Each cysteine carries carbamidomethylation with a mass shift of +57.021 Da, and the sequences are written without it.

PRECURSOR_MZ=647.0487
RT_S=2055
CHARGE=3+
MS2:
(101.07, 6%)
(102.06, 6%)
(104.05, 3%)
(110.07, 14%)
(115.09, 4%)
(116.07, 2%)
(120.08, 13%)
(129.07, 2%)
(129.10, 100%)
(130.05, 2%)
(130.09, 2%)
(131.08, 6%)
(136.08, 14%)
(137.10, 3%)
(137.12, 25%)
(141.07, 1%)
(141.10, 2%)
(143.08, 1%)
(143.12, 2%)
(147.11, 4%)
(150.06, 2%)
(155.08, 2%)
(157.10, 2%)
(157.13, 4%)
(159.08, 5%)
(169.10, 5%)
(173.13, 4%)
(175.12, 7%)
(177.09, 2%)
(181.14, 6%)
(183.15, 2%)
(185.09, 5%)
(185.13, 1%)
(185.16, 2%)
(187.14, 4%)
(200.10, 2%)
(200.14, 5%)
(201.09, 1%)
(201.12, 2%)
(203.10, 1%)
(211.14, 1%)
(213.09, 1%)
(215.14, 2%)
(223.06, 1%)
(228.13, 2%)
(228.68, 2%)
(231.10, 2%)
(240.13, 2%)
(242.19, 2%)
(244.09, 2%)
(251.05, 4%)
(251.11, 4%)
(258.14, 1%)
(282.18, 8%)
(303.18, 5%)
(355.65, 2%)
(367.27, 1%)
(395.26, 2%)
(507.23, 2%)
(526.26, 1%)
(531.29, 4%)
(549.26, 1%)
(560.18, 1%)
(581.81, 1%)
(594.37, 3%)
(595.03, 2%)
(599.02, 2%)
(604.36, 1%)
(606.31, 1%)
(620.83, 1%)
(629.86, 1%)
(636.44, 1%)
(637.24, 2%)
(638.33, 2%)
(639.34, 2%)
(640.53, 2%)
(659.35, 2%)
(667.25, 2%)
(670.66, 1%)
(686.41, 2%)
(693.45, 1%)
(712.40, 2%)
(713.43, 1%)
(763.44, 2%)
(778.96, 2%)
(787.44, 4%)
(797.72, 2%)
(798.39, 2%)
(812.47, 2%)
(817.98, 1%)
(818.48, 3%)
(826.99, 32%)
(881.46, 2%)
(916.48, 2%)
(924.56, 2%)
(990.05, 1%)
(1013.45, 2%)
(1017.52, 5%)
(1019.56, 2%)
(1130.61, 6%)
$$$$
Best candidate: SAKPALLKLTEKQVEQR, very strong
Mods: none | Precursor error: -1.0 ppm | Explained intensity: 26% | Backbone bonds with an ion: 13 of 16 | From protein: Integrin beta-4 (ITGB4, P16144) | Neutral mass: 1938.124 Da
Marked peaks: imm(Q) = 101.07 | imm(E) = 102.06 | a2 = 131.08 | b2-H2O = 141.07 | b2 = 159.08 | y1 = 175.12 | b5²⁺ = 228.13 | PAL internal = 282.18 | y2 = 303.18 | PALL internal = 395.26 | y4 = 531.29 | y10²⁺ = 629.86 | y5 = 659.35 | y11²⁺ = 686.41 | y6 = 787.44 | y14-H2O²⁺ = 817.98 | y14-NH3²⁺ = 818.48 | y14²⁺ = 826.99 | y7 = 916.48 | y8 = 1017.52 | y9 = 1130.61

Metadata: The origin of the sample is Homo sapiens. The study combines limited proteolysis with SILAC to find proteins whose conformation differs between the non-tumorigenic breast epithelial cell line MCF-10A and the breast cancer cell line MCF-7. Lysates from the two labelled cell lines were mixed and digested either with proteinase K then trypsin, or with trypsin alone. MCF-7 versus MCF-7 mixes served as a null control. Proteolysis was carried out with trypsin. These are HCD spectra.